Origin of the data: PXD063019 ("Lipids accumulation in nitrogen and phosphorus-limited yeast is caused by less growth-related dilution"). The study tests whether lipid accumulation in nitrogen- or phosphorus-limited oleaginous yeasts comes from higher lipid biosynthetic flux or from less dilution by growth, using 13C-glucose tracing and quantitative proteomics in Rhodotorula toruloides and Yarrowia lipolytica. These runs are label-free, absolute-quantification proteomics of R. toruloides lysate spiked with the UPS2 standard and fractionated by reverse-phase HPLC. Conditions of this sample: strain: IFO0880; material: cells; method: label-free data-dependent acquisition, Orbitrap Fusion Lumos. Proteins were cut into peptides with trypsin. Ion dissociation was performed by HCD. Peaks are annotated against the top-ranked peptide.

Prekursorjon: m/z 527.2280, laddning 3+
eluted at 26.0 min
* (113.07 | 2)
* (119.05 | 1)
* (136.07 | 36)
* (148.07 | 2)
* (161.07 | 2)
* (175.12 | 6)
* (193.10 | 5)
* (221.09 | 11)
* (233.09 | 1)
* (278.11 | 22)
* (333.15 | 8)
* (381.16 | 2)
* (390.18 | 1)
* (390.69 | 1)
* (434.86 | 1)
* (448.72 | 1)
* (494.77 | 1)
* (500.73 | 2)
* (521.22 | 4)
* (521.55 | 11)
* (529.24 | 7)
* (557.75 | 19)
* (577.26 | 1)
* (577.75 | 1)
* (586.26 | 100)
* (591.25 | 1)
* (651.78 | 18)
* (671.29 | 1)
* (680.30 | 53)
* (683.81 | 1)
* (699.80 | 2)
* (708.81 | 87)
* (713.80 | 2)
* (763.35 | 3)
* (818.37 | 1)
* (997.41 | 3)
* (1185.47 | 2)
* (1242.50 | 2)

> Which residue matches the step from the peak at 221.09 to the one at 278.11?
The spacing of 57.02 matches glycine (G), whose residue mass is 57.02.

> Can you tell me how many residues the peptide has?
16 residues long.

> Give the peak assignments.
immonium Y	136.07
y1	175.12
a2	193.10
b2	221.09
b3	278.11
y7(2+)	390.69
y13(3+)	434.86
y9(2+)	500.73
parent-H2O(3+)	521.22
parent-NH3(3+)	521.55
y10(2+)	529.24
y11(2+)	557.75
y12-H2O(2+)	577.26
y12-NH3(2+)	577.75
y12(2+)	586.26
y13(2+)	651.78
y14-H2O(2+)	671.29
y14(2+)	680.30
y15-H2O(2+)	699.80
y15(2+)	708.81
y7-NH3	763.35

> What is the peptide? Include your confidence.
YGGMGGGGYGGGRYDR [almost certain]